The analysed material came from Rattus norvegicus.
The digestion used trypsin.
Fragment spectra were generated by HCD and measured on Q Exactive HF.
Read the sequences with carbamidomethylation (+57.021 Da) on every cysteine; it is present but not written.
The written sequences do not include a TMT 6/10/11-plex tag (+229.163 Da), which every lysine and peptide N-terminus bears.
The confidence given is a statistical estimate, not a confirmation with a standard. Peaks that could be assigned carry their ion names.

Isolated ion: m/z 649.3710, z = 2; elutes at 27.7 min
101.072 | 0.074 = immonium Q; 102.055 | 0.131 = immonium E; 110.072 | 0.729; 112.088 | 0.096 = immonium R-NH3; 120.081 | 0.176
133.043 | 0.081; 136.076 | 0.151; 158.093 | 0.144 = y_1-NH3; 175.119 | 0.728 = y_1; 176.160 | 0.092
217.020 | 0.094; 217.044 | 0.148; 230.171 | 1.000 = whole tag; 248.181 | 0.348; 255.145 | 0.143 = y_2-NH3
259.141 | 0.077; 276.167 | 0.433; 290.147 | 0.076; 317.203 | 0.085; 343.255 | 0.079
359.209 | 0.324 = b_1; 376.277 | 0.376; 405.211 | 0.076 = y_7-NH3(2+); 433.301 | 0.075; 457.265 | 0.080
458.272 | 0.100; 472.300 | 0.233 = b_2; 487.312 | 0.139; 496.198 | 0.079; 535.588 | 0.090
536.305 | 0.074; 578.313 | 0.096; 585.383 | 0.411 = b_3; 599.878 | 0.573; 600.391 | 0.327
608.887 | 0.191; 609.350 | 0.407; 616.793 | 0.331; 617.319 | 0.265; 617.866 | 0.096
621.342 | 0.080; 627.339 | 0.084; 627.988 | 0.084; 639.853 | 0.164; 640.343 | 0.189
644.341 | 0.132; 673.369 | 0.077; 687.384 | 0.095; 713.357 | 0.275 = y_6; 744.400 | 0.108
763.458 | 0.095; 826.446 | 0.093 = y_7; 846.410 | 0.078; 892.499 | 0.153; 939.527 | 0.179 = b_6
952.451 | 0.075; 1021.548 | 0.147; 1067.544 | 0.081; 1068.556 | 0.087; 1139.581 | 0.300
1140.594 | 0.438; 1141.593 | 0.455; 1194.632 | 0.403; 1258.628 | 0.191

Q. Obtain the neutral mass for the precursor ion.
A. Result 1296.727 Da; calc: (m/z − 1.00728) × 2.

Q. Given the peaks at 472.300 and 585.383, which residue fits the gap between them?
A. The step is 113.083; leucine or isoleucine (L/I) has residue mass 113.084 and matches it.

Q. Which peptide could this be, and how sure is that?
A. ELIPQESPR
Certainty: confident
Other candidates: none in contention

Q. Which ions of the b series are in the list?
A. b1, b2, b3 and b6.

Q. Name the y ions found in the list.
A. y1, y6 and y7.

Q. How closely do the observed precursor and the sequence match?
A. Calculated m/z: 649.3693; error: +2.6 ppm.